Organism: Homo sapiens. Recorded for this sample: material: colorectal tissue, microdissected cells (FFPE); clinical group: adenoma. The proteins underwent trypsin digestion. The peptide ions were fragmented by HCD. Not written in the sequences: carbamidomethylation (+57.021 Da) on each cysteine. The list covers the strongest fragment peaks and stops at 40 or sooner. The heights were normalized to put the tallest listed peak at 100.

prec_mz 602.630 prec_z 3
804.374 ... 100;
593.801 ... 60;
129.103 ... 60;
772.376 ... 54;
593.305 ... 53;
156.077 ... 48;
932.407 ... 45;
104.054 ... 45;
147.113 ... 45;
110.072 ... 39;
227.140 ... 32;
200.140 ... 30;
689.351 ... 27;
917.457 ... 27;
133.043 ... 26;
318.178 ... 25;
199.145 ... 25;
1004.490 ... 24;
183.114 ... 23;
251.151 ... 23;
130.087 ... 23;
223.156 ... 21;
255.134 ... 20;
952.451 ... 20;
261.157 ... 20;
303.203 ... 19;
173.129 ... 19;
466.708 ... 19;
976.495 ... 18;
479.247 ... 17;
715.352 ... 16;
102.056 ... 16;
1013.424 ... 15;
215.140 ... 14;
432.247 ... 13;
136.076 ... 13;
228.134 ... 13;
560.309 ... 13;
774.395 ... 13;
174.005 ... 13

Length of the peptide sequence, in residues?
The peptide has 16 residues.

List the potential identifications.
MNKSNLNSLDEQEGVK - almost certain, 99%

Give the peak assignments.
102.056 immonium E, 104.054 immonium M, 129.103 y1-H2O, 130.087 y1-NH3, 147.113 y1, 303.203 y3, 432.247 y4, 560.309 y5, 689.351 y6, 772.376 y14-NH3^2+, 804.374 y7, 917.457 y8, 1004.490 y9